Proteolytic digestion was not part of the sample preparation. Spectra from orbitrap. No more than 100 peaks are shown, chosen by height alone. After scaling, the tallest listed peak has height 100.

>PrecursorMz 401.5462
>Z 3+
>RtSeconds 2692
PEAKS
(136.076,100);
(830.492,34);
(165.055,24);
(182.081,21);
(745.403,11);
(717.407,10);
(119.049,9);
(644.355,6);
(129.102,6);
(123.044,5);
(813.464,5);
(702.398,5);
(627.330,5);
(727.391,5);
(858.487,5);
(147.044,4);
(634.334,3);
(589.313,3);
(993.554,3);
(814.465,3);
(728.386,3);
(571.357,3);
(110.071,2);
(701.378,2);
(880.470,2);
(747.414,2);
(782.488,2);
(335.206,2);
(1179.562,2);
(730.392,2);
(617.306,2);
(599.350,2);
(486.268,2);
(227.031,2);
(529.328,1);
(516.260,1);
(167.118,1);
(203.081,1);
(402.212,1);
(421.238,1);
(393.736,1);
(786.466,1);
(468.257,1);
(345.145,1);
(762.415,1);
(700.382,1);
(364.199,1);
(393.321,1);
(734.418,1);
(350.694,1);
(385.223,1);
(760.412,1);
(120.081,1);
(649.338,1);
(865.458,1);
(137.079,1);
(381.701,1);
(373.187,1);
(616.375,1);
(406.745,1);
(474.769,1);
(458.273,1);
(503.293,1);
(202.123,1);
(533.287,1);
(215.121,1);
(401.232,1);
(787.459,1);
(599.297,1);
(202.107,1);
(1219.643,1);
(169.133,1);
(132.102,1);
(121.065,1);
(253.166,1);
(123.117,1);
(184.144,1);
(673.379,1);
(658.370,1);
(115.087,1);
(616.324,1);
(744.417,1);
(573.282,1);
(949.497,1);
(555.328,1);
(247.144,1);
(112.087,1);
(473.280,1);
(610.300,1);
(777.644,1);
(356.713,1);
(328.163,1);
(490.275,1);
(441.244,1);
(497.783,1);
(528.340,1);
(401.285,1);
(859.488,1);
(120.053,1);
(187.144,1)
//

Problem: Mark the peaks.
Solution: 182.081 -> y1+ +Y, 345.145 -> y2+ +Y, 529.328 -> b4+, 644.355 -> b5+ +D, 745.403 -> b6+ +T, 858.487 -> b7+ +L, 627.330 -> b5-NH3+, 727.391 -> b6-H2O+, 364.199 -> b6-H2O++, 421.238 -> b7-NH3++, 717.407 -> a6+, 830.492 -> a7+, 385.223 -> internal-LRD, 401.232 -> internal-MLR, 486.268 -> internal-LRDT, 516.260 -> internal-MLRD, 112.087 -> immonium R-NH3, 136.076 -> immonium Y, 137.079 -> immonium Y isotope, 859.488 -> b7+ isotope

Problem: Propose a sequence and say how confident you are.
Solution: KMLRDTLYY
ID confidence: firm, 99%

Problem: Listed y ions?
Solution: y1 and y2.

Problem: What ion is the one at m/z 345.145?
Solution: That peak, m/z 345.145, is y2+: the last 2 residues (YY), charge 1+.

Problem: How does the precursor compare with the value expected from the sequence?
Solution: The calculated m/z is 401.5461, so the error is +0.2 ppm.

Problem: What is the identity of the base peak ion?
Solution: m/z 136.076 is due to immonium Y, that is, the immonium ion of tyrosine.